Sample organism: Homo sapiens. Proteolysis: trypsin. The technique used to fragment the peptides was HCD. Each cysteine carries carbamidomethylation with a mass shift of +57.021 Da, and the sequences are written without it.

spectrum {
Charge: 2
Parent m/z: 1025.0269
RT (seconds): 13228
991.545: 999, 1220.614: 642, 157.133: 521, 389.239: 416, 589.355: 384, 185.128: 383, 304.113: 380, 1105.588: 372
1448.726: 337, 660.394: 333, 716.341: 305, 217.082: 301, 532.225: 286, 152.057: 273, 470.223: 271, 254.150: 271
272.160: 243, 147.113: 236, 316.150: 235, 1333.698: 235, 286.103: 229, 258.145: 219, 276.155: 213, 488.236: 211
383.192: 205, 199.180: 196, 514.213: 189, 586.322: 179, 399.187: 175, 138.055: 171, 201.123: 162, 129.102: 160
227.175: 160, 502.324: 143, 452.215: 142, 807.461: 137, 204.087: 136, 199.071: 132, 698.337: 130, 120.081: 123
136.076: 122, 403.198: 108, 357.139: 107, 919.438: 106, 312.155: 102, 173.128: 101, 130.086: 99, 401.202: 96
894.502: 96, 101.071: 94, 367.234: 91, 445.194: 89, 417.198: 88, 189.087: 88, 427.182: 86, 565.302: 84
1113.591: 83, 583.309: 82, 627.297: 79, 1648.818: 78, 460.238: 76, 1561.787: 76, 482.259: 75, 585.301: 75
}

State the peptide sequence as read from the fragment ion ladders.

The precursor ion at m/z 1025.0269 carries charge 2+, so its neutral mass is 2048.039 Da.

Take water plus a proton (19.018) as the start and read the y series from the C-terminus:
y1 147.113: +128.095 = K
y2 276.155: +129.042 = E
y3 389.239: +113.084 = L/I
y4 502.324: +113.085 = L/I
y5 589.355: +87.031 = S
y6 660.394: +71.039 = A
y7 807.461: +147.067 = F
y9 991.545: +184.084 = tentatively P + S, order unknown
y10 1105.588: +114.043 = N
y11 1220.614: +115.026 = D
y12 1333.698: +113.084 = L/I
y13 1448.726: +115.028 = D
Taking the last y ion from MH+ leaves 600.32 = an unread stretch

b series, read from the N-terminus, beginning at a proton (1.007):
b2 185.128: +184.121 = tentatively A + L/I, order unknown
b3 272.160: +87.032 = S
b4 401.202: +129.042 = E
b5 488.236: +87.034 = S
b7 716.341: +228.105 = tentatively D + L/I, or E + V, or M + P, or N + N, order unknown

Across the two ladders, b 488.236 to the complement of y 1448.726: 113.09 = L/I

That gives <184.121>SESLDLDN<184.084>FASLLEK; these steps do not settle the rest. L is written for L/I.

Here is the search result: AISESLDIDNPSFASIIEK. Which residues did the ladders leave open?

184.121 = AI (calculated 184.121)
184.084 = PS (calculated 184.085)
The peptide's calculated mass is 2048.031 Da.

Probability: 99%
Assigned peaks:
F immonium	120.081
y1-H2O	129.102
y1-NH3	130.086
y1	147.113
a2	157.133
internal IS-CO	173.128
b2	185.128
internal SE-CO	189.087
internal SE-H2O	199.071
internal II-CO	199.180
internal IS	201.123
internal SE	217.082
internal II	227.175
b3-H2O	254.150
y2-H2O	258.145
b3	272.160
y2	276.155
internal SES-H2O	286.103
internal SES	304.113
internal SLD	316.150
b4-H2O	383.192
y3	389.239
b4	401.202
internal PSFA	403.198
internal ISES	417.198
internal ESLD	445.194
a5	460.238
b5-H2O	470.223
b5	488.236
y4	502.324
b6-H2O	583.309
y5	589.355
y6	660.394
b7-H2O	698.337
b7	716.341
y7	807.461
y9	991.545
y10	1105.588
y11	1220.614
y12	1333.698
y13	1448.726